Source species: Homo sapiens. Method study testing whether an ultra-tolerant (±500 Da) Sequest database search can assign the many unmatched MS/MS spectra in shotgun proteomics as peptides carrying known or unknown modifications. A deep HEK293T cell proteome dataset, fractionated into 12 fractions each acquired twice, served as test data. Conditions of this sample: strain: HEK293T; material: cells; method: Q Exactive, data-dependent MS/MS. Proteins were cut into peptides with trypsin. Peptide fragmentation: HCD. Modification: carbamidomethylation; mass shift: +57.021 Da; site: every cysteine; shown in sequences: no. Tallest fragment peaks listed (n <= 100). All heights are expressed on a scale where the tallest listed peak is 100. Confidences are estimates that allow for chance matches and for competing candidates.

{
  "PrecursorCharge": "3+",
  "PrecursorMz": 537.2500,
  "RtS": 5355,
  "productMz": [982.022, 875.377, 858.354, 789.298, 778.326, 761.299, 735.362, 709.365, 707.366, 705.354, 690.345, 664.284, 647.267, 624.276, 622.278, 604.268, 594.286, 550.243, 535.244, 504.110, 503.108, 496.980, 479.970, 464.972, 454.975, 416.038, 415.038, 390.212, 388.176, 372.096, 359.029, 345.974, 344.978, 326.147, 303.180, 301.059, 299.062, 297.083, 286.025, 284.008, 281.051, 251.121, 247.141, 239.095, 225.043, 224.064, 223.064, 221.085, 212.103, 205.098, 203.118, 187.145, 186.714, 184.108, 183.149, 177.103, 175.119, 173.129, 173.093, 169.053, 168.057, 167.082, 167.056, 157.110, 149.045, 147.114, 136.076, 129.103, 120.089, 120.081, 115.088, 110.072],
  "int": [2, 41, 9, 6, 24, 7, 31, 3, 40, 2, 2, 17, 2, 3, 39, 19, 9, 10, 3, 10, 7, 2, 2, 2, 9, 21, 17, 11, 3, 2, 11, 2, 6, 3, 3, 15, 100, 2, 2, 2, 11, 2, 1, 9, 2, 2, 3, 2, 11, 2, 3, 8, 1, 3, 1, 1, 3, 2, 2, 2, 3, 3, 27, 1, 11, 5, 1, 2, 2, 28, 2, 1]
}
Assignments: y1+ +R = 175.119; y3+ +GA = 303.180; y4+ +S = 390.212; y5+ +C = 550.243; y6+ +N = 664.284; y7+ +N = 778.326; y8+ +P = 875.377; b3+ +RCA = 388.176; b4+ +F = 535.244; b5+ +S = 622.278; b6+ +I = 735.362; y1-H2O+ = 157.110; y6-NH3+ = 647.267; y7-NH3+ = 761.299; y8-NH3+ = 858.354; b5-H2O+ = 604.268; a5+ = 594.286; a6+ = 707.366; internal PNN = 326.147; immonium F = 120.081
Proposed peptide: RCAFSIPNNCSGAR 0.99
Mods: only the fixed ones
Precursor error: +2.0 ppm
Backbone bonds with an ion: 10 of 13
Observed mass: 1608.728 Da